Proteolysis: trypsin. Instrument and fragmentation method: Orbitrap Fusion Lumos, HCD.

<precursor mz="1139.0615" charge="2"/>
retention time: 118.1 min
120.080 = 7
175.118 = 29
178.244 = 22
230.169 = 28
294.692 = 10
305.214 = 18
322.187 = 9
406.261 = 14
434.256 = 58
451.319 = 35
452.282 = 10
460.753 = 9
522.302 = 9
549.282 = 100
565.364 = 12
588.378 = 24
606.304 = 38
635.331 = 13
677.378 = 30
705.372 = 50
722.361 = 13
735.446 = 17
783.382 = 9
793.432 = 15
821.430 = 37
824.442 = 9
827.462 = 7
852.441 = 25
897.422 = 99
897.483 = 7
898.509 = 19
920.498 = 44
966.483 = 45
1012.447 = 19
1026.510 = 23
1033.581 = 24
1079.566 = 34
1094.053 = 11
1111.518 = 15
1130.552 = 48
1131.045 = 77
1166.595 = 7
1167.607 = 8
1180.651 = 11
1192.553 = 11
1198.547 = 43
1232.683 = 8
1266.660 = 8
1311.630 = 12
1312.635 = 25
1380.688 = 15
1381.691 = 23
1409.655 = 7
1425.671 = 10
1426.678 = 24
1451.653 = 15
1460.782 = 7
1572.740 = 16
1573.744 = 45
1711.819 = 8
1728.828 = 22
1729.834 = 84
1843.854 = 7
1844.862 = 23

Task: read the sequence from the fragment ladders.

A neutral mass of 2276.108 Da follows from the precursor at m/z 1139.0615 with charge 2+.

Reading the y ions from the C-terminus, with water plus a proton (19.018) as the start:
y1 175.118: +156.100 = R
y2 322.187: +147.069 = F
y4 522.302: +200.115 = a gap that could be L/I + S, or T + V
y6 783.382: +261.080 = a gap that could be C(+57.02) + T, or M(+15.99) + N
y7 897.422: +114.040 = N
y8 1012.447: +115.025 = D
y9 1111.518: +99.071 = V
y10 1198.547: +87.029 = S
y11 1311.630: +113.083 = L/I
y12 1425.671: +114.041 = N
y13 1572.740: +147.069 = F
y 1728.828: +156.088 = a gap that could be R, or G + V
y 1843.854: +115.026 = D
Between the last y ion and the whole peptide (MH+): 433.26 = E with the terminal +304.21

b ions, from the N-terminus, starting at a proton (1.007):
b1 434.256: +433.249 = E with the terminal +304.21
b2 549.282: +115.026 = D
b3 606.304: +57.022 = G
b4 705.372: +99.068 = V
b5 852.441: +147.069 = F
b6 966.483: +114.042 = N
b7 1079.566: +113.083 = L/I
b8 1166.595: +87.029 = S
b10 1380.688: +214.093 = a gap that could be D + V

The steps fix [TMTpro]-EDGVFNLSVDN[261.080 Da][200.115 Da]FR, where a mass stands for residues that they leave open. I and L are not distinguished.

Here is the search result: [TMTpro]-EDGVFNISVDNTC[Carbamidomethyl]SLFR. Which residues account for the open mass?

- TC[Carbamidomethyl]: calculated 261.078, observed 261.080
- SL: calculated 200.116, observed 200.115
Whole peptide: calculated 2276.107 Da, measured 2276.108.

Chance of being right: 99%
Ions assigned: {"y1 +R": 175.118, "y2 +F": 322.187, "y4 +SL": 522.302, "y6 +TC[Carbamidomethyl]": 783.382, "y7 +N": 897.422, "y8 +D": 1012.447, "y9 +V": 1111.518, "y10 +S": 1198.547, "y11 +I": 1311.630, "y12 +N": 1425.671, "y13 +F": 1572.740, "y15 +GV": 1728.828, "y16 +D": 1843.854, "b1 +[TMTpro]-E": 434.256, "b2 +D": 549.282, "b3 +G": 606.304, "b4 +V": 705.372, "b5 +F": 852.441, "b6 +N": 966.483, "b7 +I": 1079.566, "b8 +S": 1166.595, "b10 +VD": 1380.688, "y15-NH3": 1711.819, "a1": 406.261, "a4": 677.378, "a5": 824.442, "prec-NH3(2+)": 1130.552, "immonium F": 120.080, "intact tag": 305.214, "prec-NH3(2+) iso1": 1131.045, "b8 iso1": 1167.607, "b10 iso1": 1381.691}